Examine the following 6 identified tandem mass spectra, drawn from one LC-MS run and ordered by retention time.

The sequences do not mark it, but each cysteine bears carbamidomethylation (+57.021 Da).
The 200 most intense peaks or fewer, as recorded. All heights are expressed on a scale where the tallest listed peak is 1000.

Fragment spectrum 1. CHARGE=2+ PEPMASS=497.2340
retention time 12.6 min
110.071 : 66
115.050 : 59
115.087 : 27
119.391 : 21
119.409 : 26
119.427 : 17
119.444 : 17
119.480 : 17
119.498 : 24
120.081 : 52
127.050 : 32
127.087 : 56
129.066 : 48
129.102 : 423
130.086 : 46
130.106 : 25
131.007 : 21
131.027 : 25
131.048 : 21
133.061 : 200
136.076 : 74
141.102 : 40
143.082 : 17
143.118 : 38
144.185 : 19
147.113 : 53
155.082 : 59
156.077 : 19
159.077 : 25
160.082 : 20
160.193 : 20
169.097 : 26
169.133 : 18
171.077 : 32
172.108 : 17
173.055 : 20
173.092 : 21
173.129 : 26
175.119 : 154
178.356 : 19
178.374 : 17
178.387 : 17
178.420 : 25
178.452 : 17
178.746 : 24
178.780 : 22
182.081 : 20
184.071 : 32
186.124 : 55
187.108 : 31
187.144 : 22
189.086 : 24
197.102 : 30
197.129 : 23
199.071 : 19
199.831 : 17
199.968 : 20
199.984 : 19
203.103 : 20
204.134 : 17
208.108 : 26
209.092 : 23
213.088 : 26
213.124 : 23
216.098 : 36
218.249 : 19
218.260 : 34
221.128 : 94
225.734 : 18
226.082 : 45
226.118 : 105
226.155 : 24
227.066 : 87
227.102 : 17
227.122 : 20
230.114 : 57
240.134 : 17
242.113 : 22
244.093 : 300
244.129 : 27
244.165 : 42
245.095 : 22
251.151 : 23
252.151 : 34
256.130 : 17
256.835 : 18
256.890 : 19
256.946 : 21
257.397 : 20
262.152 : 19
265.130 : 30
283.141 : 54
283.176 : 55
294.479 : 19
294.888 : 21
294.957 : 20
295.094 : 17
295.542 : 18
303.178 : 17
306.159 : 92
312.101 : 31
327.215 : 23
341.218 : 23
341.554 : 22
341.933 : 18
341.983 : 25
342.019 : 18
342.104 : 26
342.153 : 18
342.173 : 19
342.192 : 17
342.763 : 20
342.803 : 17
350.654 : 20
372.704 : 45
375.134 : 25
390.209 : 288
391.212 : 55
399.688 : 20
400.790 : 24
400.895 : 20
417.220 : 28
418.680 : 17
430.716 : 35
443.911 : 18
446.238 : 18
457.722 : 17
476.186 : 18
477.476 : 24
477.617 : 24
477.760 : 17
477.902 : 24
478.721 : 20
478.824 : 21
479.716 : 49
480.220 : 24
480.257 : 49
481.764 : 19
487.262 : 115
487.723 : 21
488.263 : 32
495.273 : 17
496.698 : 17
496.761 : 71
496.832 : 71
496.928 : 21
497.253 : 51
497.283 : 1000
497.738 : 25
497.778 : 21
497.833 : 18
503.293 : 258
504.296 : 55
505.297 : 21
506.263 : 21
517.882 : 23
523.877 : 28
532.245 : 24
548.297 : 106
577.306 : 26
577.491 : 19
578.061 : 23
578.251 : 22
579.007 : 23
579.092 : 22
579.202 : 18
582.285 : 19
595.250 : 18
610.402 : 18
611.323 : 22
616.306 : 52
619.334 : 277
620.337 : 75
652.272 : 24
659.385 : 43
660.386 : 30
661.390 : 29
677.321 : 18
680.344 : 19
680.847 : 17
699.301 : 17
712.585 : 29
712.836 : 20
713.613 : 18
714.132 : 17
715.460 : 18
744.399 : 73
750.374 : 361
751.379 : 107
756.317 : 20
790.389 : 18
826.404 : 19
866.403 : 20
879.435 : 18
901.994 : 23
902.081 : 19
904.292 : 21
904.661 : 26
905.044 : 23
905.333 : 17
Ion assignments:
y1 +R: 175.119
y2 +M: 306.159
y3 +K[+114.0429]: 548.297
y4 +A: 619.334
y5 +M: 750.374
b2 +DQ: 244.093
b3 +M: 375.134
b2-H2O: 226.082
b2-NH3: 227.066
a2: 216.098
b2 isotope: 245.095
y4 isotope: 620.337
y5 isotope: 751.379
Peptide: DQMAK[+114.0429]MR (confidence 99%)
Modifications: a diglycine remnant of ubiquitin on K5 | Error: +0.3 ppm | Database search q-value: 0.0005 | From protein: Charged multivesicular body protein 5 (A0A0F7SE80) | Position in protein: 46-52

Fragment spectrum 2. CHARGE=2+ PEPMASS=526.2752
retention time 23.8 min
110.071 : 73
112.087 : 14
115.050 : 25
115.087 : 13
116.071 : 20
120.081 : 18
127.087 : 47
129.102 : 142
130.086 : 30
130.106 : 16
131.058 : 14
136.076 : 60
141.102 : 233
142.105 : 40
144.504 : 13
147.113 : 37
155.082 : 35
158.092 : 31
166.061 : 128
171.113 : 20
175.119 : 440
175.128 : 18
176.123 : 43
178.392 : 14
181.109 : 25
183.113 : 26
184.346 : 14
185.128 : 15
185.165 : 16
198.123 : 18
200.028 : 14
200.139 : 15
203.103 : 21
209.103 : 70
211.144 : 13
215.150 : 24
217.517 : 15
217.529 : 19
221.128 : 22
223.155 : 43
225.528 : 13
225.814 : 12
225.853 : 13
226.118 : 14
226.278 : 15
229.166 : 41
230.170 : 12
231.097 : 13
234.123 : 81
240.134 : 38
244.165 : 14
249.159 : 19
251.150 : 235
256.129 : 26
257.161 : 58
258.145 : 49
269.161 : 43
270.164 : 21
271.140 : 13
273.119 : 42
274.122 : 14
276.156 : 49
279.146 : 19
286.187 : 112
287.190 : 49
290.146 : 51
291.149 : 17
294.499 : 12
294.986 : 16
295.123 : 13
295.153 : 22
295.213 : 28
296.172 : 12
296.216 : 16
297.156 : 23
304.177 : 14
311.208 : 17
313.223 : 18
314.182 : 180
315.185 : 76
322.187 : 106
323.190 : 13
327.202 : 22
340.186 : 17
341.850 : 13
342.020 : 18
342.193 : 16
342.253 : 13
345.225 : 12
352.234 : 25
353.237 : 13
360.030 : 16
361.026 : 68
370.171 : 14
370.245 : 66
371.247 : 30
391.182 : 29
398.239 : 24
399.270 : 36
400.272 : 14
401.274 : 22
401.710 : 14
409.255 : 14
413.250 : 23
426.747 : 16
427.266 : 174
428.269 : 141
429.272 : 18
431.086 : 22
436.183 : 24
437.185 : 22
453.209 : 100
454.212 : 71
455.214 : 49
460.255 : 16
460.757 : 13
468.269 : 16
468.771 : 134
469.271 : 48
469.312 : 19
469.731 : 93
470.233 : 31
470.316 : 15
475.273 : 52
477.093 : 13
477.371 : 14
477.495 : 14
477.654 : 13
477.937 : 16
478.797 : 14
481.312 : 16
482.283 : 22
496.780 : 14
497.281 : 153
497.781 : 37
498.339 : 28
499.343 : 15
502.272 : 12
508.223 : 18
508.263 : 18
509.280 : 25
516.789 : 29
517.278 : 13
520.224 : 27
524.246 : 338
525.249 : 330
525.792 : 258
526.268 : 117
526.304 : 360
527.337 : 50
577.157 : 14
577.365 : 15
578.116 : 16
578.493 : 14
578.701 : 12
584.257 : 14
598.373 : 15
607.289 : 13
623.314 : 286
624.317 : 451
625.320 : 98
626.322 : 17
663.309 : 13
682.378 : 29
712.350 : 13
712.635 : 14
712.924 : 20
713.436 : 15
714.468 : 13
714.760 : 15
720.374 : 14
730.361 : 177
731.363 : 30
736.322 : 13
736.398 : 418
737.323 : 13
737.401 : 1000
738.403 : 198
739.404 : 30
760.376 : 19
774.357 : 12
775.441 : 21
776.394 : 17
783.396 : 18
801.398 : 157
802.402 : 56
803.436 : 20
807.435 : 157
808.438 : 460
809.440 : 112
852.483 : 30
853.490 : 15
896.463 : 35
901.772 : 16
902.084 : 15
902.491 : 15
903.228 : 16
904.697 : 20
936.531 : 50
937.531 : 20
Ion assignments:
y1 +K: 147.113
y2 +E: 276.156
y3 +D: 391.182
y4 +E: 520.224
y6 +PL: 730.361
y7 +A: 801.398
y8++ +H: 469.731
b2 +IH: 251.150
b3 +A: 322.187
b7: 776.394
y1-H2O: 129.102
y1-NH3: 130.086
y2-H2O: 258.145
y6-H2O: 712.350
b3-H2O: 304.177
a2: 223.155
Imm-H: 110.071
y1-H2O isotope: 130.106
b3 isotope: 323.190
y8++ isotope: 470.233
y6 isotope: 731.363
y7 isotope: 802.402
Peptide: IHAPLEDEK (confidence 90%)
Modifications: none | Error: +1.2 ppm | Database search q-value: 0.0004 | From protein: H/ACA ribonucleoprotein complex subunit CBF5 (A0A0F7SG67) | Position in protein: 142-150

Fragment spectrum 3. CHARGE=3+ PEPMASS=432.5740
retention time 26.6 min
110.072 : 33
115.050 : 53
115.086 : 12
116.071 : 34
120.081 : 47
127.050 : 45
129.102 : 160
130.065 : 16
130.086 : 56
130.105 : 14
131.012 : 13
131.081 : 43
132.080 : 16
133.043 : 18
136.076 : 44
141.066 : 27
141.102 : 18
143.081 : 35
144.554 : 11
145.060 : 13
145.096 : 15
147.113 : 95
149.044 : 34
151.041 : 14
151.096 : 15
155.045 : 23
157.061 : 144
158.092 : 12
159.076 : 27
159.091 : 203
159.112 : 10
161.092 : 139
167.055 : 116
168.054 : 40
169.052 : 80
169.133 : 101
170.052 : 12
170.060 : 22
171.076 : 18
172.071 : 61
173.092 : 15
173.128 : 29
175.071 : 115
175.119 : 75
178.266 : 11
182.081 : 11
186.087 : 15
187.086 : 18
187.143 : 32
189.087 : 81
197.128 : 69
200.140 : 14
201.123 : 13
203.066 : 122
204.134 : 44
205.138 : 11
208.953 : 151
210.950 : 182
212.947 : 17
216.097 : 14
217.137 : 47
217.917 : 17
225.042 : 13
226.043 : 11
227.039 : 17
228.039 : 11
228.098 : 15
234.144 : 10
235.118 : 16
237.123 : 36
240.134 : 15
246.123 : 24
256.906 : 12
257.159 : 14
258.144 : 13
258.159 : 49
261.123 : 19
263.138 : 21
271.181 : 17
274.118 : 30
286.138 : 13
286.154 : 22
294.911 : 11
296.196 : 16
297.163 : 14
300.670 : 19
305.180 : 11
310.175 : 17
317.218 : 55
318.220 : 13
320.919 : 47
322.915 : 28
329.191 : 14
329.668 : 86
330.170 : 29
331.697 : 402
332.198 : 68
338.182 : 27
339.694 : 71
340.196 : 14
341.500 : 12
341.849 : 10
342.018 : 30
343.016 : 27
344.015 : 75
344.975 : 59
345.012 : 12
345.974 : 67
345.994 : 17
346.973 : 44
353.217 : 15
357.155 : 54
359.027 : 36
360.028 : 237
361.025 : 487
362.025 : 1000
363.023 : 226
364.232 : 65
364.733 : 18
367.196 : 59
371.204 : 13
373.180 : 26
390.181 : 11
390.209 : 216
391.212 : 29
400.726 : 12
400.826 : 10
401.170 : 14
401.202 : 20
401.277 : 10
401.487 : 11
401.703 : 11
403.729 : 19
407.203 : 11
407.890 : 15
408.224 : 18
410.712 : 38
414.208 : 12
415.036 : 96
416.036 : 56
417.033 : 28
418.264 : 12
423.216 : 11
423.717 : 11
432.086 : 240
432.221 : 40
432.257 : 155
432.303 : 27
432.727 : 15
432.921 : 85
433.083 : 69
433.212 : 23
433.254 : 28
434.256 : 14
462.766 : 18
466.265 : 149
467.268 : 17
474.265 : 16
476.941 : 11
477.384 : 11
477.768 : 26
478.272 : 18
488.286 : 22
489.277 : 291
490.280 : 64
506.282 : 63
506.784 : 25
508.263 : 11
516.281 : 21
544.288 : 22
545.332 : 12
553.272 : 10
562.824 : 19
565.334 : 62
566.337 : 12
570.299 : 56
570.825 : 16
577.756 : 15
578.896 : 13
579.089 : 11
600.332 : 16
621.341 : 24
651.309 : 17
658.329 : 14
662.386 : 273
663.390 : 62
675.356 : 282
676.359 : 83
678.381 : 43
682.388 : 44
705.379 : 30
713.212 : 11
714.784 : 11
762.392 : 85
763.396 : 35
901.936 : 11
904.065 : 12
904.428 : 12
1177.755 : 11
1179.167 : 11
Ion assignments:
y1 +K: 147.113
y3 +GL: 317.218
y3++: 159.112
y5 +ID: 545.332
y6 +H: 682.388
y7++ +K[+114.0429]: 462.766
y8++ +S: 506.282
y9++ +I: 562.824
b2 +GN: 172.071
y1-H2O: 129.102
y1-NH3: 130.086
b2-NH3: 155.045
a3: 257.159
Imm-H: 110.072
y1-H2O isotope: 130.105
y3 isotope: 318.220
y8++ isotope: 506.784
Peptide: GNISK[+114.0429]HIDGLK (confidence 90%)
Modifications: a diglycine remnant of ubiquitin on K5 | Error: +0.6 ppm | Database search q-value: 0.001
Probable second peptide in the scan: SDPVVGYK [z=2] - b2 203.066, y2 310.175, y3 367.196, y4 466.265, y5 565.334, y6 662.386

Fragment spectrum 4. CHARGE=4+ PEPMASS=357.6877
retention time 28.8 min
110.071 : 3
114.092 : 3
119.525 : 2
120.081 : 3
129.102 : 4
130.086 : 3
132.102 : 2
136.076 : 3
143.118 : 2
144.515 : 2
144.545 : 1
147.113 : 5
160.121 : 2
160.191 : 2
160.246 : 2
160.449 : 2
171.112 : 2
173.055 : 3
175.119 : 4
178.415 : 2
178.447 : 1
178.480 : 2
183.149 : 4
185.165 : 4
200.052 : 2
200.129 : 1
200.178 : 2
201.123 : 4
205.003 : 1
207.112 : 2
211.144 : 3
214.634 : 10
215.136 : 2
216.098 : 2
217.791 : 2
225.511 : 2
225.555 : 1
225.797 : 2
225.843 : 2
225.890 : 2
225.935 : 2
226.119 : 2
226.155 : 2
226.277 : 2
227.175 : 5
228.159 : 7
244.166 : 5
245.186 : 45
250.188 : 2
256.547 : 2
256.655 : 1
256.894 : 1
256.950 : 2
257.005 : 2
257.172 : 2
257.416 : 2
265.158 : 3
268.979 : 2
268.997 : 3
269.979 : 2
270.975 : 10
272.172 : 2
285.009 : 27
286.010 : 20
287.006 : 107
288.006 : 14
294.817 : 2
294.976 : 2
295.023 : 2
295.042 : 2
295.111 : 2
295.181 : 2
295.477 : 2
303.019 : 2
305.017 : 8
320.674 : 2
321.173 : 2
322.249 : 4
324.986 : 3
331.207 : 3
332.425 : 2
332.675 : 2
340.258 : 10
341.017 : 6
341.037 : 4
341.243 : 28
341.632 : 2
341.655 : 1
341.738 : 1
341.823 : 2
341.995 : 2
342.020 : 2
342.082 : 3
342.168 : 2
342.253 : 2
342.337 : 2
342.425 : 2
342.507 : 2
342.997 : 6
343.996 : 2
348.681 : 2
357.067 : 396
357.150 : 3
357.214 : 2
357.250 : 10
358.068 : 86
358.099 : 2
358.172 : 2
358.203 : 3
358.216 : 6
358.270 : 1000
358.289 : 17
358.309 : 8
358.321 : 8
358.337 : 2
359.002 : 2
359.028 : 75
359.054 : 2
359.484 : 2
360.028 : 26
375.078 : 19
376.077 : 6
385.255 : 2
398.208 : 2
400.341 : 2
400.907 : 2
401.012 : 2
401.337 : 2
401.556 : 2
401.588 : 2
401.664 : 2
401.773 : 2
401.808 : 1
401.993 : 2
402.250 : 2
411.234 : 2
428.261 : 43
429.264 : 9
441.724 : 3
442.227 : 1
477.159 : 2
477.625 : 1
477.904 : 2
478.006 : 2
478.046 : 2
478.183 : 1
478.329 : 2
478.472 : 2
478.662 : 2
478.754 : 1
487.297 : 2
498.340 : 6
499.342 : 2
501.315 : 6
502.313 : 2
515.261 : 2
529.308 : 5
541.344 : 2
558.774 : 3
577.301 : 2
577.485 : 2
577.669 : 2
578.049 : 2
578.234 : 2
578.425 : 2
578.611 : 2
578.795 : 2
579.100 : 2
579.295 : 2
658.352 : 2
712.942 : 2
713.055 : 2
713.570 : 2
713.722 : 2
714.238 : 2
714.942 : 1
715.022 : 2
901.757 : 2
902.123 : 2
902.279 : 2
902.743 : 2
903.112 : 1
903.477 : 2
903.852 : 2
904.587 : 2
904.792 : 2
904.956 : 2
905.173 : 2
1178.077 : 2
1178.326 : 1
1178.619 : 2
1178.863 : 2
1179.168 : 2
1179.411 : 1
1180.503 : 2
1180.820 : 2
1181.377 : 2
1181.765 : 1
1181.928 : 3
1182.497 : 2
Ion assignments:
y1 +K: 147.113
y4 +PER: 529.308
y4++: 265.158
y5 +E: 658.352
y6++ +H: 398.208
y7++ +S: 441.724
y7+++: 294.817
y8++ +F: 515.261
y9++ +S: 558.774
y11++++ +PL: 332.425
y1-H2O: 129.102
y1-NH3: 130.086
y5-H2O++: 320.674
a2: 171.112
Imm-H: 110.071
Imm-F: 120.081
y11++++ isotope: 332.675
y7++ isotope: 442.227
Peptide: TPLSFSHEPERK (confidence 90%)
Modifications: none | Error: +0.9 ppm | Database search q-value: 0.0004 | From protein: C-1-tetrahydrofolate synthase, cytoplasmic (A0A0F7SN47) | Position in protein: 892-903

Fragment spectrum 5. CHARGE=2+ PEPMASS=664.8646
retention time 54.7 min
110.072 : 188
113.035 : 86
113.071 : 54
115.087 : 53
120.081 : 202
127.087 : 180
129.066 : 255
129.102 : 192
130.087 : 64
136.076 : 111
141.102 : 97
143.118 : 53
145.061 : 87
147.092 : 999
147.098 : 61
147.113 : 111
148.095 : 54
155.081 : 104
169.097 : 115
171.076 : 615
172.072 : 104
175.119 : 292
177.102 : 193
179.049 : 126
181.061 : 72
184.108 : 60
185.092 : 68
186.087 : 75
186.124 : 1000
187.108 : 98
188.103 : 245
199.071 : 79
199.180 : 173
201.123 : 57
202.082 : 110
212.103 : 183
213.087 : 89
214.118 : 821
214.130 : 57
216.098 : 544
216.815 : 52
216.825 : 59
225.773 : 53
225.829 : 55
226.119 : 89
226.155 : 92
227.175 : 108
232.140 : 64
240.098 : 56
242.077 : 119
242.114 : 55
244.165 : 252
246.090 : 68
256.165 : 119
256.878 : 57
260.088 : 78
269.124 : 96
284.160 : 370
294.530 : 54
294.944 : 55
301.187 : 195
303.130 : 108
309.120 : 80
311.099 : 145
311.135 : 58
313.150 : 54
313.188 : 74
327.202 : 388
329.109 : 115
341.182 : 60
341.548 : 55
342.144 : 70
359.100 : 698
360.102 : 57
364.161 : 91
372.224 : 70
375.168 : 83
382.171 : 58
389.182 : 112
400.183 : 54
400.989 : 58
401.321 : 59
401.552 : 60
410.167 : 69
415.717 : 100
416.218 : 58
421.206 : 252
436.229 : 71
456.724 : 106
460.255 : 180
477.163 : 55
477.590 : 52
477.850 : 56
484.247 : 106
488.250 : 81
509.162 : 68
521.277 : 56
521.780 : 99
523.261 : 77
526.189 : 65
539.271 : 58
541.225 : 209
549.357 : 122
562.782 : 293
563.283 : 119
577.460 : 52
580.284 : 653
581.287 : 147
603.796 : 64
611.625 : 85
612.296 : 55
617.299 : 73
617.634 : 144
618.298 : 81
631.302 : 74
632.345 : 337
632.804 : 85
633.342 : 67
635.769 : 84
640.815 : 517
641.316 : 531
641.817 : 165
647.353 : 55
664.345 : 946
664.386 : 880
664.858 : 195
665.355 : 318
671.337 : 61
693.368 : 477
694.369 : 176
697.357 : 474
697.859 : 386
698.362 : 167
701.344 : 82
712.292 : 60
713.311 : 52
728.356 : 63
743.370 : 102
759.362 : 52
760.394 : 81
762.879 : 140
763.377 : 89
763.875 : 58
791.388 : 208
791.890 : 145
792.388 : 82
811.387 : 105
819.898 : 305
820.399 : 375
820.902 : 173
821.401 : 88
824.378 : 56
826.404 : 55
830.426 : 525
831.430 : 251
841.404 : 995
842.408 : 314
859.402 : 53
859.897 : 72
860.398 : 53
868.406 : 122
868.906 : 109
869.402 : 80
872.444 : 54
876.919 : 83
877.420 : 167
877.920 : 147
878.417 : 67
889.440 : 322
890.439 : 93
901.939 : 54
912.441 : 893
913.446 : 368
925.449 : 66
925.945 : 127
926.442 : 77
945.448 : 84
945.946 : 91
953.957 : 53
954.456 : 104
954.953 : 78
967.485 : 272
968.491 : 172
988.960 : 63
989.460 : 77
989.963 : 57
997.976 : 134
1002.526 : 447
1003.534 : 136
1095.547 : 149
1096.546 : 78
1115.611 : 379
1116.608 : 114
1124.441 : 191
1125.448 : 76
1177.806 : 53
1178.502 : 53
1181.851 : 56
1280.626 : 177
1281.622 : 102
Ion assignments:
y1 +K: 147.113
y2 +P: 244.165
y4 +GA: 372.224
y6 +PY: 632.345
y7 +Q: 760.394
y8 +E: 889.440
y9 +I: 1002.526
y10 +I: 1115.611
b2 +NV: 214.118
b3 +I: 327.202
y1-H2O: 129.102
y1-NH3: 130.087
y2-H2O: 226.155
y7-NH3: 743.370
a2: 186.124
Imm-Y: 136.076
y8 isotope: 890.439
y9 isotope: 1003.534
y10 isotope: 1116.608
Peptide: NVIIEQPYGAPK (confidence 98%)
Modifications: none | Error: +0.8 ppm | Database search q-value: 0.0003 | From protein: 60 kDa chaperonin (A0A0F7SNM6) | Position in protein: 60-71

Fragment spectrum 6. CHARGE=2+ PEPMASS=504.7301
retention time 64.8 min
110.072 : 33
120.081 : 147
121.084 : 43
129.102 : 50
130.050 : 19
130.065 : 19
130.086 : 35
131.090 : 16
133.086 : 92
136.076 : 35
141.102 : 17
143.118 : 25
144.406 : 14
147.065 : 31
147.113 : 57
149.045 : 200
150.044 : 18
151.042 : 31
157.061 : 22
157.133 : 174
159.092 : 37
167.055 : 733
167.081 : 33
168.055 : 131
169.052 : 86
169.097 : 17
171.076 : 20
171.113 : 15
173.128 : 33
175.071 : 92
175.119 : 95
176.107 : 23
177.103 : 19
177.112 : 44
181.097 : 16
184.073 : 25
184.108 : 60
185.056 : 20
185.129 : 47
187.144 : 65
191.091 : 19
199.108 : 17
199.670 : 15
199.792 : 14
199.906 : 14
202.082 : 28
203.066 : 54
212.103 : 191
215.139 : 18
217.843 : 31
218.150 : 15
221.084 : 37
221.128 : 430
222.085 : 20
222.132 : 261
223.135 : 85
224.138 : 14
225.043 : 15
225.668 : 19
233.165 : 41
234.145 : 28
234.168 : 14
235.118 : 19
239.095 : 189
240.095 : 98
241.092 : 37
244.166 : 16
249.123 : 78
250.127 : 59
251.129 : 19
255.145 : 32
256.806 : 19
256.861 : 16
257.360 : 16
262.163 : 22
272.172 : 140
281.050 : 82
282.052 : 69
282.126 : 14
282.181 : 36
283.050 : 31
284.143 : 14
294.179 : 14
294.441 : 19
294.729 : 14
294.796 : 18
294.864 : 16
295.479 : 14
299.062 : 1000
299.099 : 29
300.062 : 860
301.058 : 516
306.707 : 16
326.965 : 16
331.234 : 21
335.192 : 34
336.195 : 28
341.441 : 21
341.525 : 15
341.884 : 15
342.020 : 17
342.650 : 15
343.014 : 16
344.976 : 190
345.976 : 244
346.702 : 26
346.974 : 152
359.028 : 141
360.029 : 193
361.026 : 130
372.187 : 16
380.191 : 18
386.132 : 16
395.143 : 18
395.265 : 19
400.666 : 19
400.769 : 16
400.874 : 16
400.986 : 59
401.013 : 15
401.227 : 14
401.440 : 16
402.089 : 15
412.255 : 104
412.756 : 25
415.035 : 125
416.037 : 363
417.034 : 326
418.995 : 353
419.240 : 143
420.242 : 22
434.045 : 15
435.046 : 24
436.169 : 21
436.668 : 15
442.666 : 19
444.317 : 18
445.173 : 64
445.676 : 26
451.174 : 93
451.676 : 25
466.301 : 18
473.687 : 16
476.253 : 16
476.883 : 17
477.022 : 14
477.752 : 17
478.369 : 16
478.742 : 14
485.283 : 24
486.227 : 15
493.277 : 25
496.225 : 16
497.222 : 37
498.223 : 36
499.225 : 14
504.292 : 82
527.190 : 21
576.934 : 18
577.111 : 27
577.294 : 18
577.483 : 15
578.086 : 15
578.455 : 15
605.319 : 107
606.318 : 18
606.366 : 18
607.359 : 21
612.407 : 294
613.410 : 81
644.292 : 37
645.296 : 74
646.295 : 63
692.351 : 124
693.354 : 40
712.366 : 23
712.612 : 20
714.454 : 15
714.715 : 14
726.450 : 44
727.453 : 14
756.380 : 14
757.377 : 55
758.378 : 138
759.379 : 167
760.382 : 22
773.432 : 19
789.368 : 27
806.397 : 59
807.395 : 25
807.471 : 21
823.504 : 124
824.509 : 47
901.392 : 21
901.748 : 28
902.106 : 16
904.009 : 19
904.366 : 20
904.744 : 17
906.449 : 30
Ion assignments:
y1 +R: 175.119
y2 +P: 272.172
y3 +F: 419.240
y4 +W: 605.319
y5 +S: 692.351
y6 +N: 806.397
b2 +DS: 203.066
y2-NH3: 255.145
y3-H2O: 401.227
y6-NH3: 789.368
b2-H2O: 185.056
b3-H2O: 299.099
b4-H2O: 386.132
a2: 175.071
Imm-F: 120.081
Imm-W: 159.092
y3 isotope: 420.242
y4 isotope: 606.318
y5 isotope: 693.354
y6 isotope: 807.395
Peptide: DSNSWFPR (confidence 90%)
Modifications: none | Error: -0.4 ppm | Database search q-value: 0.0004 | From protein: Phosphoribosylformylglycinamidine synthase (A0A0F7SFA4) | Position in protein: 1403-1410
Probable second peptide in the scan: AIPNPALLAK [z=2] - y1 147.113, b2 185.129, y2 218.150, b3 282.181, y3 331.234, y4 444.317, b5 493.277, y6 612.407, y7 726.450, y8 823.504

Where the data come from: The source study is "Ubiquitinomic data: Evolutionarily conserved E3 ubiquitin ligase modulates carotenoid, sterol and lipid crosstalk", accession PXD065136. Species sampled: Phaffia rhodozyma. Conditions of this sample: strain: CBS 6938; material: cells; time: 12 h culture; extract: K-ε-GG ubiquitin remnant peptide enrichment. Proteins were proteolysed with trypsin. Tandem mass spectra were obtained on Q Exactive HF-X by means of HCD fragmentation.